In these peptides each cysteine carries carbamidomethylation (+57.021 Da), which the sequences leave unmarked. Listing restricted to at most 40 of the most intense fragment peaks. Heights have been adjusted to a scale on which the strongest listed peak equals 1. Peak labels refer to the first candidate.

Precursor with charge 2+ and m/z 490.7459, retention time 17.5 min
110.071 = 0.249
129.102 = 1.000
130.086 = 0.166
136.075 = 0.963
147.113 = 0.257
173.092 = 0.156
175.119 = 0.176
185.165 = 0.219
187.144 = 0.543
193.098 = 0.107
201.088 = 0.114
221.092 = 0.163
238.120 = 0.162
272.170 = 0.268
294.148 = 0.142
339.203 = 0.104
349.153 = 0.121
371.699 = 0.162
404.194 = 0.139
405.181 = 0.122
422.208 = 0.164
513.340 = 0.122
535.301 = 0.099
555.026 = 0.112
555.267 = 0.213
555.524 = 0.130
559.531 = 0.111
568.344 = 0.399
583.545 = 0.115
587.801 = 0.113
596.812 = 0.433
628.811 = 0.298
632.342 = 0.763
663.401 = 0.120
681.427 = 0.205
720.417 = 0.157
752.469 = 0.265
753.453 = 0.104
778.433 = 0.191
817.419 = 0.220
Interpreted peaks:
- y1, 147.11
- y2, 294.15
- y3, 422.21
- y4, 535.30
- y5, 632.34
- y7, 817.42
- b2, 221.09
- b3, 349.15
- y1-H2O, 129.10
- y1-NH3, 130.09
- y3-H2O, 404.19
- y3-NH3, 405.18
- y5-CH4SO, 568.34
- a2, 193.10
- int. QPI, 339.20
- imm Y, 136.08
Candidates, best first:
#1 YGQPIQM[Oxidation]K (99%)
Modified residues: oxidation on M7
Calculated mass: 979.4797 Da
Mass error: -2.5 ppm
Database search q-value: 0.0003
Measured neutral mass: 979.477 Da
Residues the ladder does not order: none

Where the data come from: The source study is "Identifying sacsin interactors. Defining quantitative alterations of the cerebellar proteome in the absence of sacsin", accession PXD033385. The study covers Homo sapiens and Mus musculus. The sample: strain: C57BL/6; material: cerebellum; genotype: wild type; extract: whole tissue lysate (8 M urea); method: Orbitrap Exploris 480. Digested with trypsin. Spectra were acquired by HCD fragmentation.